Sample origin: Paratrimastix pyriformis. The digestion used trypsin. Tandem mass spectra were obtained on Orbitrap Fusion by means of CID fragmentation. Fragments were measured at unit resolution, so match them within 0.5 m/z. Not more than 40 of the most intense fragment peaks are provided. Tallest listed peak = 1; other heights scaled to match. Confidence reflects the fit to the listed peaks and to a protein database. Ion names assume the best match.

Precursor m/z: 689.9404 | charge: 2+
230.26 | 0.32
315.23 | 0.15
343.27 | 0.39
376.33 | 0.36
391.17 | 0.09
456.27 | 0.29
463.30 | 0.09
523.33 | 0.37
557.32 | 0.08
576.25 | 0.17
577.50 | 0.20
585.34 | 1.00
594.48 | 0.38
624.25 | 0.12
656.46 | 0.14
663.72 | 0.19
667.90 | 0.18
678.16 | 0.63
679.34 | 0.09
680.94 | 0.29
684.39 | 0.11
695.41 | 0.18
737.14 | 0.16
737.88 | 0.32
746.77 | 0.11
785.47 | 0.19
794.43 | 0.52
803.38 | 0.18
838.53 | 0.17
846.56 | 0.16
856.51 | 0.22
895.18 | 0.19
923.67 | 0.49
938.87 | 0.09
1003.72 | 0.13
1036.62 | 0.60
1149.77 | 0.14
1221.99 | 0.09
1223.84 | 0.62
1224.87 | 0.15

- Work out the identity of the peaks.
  [(376.33, "y1 +K[+229.1629]"), (523.33, "y2 +F"), (594.48, "y3 +A"), (695.41, "y4 +T"), (794.43, "y5 +V"), (923.67, "y6 +E"), (1036.62, "y7 +L"), (343.27, "b1 +[+229.1629]-L"), (456.27, "b2 +L"), (585.34, "b3 +E"), (684.39, "b4 +V"), (785.47, "b5 +T"), (856.51, "b6 +A"), (1003.72, "b7 +F"), (838.53, "b6-H2O"), (315.23, "a1"), (557.32, "a3"), (656.46, "a4"), (680.94, "p-H2O++")]

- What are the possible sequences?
  - [+229.1629]-LLEVTAFK[+229.1629]	confident

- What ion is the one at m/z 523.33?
  m/z 523.33 corresponds to y2, i.e. the last 2 residues (FK), charge 1+.

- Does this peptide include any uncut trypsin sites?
  Zero.

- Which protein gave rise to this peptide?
  HECT E3 ubiquitin ligase (PAPYR_1323, A0ABQ8UTH5), residues 539 to 546.

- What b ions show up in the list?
  b1, b2, b3, b4, b5, b6 and b7.